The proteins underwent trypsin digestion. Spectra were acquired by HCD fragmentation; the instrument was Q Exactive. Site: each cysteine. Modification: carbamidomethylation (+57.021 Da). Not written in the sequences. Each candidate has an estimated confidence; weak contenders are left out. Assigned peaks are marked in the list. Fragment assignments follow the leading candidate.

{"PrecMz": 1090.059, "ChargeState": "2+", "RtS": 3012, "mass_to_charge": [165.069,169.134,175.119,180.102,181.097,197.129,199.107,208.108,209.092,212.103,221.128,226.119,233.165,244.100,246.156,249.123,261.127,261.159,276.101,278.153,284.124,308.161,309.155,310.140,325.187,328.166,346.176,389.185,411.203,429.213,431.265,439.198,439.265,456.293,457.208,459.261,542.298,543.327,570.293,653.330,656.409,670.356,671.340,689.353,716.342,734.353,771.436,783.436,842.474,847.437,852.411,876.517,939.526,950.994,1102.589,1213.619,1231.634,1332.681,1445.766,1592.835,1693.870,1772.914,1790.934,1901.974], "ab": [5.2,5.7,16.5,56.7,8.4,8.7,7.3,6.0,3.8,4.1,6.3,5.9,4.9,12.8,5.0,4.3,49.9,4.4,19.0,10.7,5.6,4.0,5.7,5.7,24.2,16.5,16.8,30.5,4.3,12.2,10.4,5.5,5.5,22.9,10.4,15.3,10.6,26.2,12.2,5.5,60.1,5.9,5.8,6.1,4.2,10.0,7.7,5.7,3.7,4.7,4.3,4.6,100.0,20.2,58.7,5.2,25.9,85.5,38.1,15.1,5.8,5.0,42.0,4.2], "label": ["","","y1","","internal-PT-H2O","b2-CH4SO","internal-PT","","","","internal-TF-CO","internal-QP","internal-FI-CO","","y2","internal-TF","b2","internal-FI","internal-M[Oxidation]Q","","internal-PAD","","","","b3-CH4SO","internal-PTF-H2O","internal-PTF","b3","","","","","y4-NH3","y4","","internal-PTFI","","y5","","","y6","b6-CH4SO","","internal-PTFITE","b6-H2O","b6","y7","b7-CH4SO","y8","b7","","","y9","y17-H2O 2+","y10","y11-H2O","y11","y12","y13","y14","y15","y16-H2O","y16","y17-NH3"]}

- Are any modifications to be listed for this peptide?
  Yes, modified as follows: oxidation on M2.

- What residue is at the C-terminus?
  Arginine, written R.

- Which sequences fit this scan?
  LM[Oxidation]QPTFITEYPADISPLAR, probability 99%

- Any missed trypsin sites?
  The peptide contains none.